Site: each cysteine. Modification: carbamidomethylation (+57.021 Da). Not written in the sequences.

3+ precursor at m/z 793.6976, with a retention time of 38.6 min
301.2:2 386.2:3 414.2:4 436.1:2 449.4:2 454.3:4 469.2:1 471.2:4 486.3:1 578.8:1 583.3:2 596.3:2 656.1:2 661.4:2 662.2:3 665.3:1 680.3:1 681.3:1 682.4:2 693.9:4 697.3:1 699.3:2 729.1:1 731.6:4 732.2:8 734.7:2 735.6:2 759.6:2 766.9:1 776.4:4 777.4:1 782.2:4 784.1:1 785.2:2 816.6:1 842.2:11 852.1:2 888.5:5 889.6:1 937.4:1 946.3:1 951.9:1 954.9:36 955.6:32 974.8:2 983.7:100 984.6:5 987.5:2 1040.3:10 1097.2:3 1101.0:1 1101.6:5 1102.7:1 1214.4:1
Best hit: GENIGPEPEANDM(ox)GLGLGWHNR
Assignment confidence: 0.90
Modifications: oxidation on M13
Molecular formula: C100H151N31O35S
Matched intensity: 60%
Neutral mass: 2378.071 Da
Fragment assignments: a4 = 386.2, b4 = 414.2, b5-NH3 = 454.3, b5 = 471.2, y18+++ = 656.1, b8-H2O = 776.4, b8-H2O 13C = 777.4, y15++ = 842.2, y17++ = 954.9, y18++ = 983.7, y19++ = 1040.3, y20++ = 1097.2

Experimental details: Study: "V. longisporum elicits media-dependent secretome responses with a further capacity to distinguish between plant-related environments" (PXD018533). The sample was sourced from Verticillium longisporum. Cleavage enzyme: trypsin. The peptide ions were fragmented by CID; the mass spectrometer was LTQ Orbitrap Velos. MS2 resolution: low (0.5 m/z tolerance).